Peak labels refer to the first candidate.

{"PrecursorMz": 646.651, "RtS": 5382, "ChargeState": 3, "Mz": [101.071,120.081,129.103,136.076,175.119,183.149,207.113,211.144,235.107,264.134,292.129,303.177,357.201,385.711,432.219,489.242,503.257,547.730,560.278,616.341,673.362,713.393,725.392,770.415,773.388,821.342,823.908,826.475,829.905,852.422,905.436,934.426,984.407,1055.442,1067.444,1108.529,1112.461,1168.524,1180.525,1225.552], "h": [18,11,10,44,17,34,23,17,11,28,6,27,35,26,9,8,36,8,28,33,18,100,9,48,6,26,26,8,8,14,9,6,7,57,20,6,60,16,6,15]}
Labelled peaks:
175.12: y_1
303.18: y_2
432.22: y_3
503.26: y_4
616.34: y_5
713.39: y_6
357.20: y_6^2
826.48: y_7
773.39: y_13^2
823.91: y_14^2
905.44: y_15^2
292.13: b_2
1112.46: b_9
1225.55: b_10
547.73: b_9-H2O^2
101.07: a_1
264.13: a_2
183.15: internal-LP-CO
211.14: internal-LP
120.08: imm F
136.08: imm Y
Suggested sequence: (+57.02)-AYTGREFDDLPLAEQR
Probability correct: 0.80
Measured neutral mass: 1936.931 Da

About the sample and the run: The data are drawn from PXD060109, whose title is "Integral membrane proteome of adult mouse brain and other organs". The specimen is from Mus musculus. Experimental condition: genotype: wild type; material: skeletal muscle; extract: integral membrane fraction (carbonate-extracted); time: adult. Cleaved with trypsin.